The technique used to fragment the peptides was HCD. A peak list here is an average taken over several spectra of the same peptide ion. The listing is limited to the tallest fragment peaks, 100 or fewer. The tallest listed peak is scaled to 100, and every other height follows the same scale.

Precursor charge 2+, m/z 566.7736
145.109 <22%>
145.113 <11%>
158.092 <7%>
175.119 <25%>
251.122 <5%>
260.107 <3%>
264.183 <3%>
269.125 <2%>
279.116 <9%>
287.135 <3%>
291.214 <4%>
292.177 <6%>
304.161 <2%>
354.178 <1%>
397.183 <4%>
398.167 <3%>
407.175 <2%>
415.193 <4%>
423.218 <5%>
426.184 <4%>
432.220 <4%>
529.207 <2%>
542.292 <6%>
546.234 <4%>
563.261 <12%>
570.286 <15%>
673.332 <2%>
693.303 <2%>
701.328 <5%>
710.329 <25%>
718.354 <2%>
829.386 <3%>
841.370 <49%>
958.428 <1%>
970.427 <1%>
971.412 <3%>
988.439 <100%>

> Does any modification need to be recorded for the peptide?
Yes. Reportable: an iTRAQ 4-plex tag on the N-terminus.

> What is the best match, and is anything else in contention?
1. (+144.10)-FMFMQER: confident

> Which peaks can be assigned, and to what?
y6 at 841.37, y5 at 710.33, y1 at 175.12, whole tag at 145.11, b3 at 570.29, y4 at 563.26, internal-MF at 279.12, y1-17 at 158.09, b1 at 292.18, a3 at 542.29, b4 at 701.33, b2 at 423.22, internal-MF-28 at 251.12, y3-17 at 415.19, y3 at 432.22, y4-17 at 546.23, b5 at 829.39, y2-17 at 287.14, internal-MQ at 260.11, a1 at 264.18, y2 at 304.16, y5-17 at 693.30, a4 at 673.33, internal-FMQ at 407.18, b6 at 958.43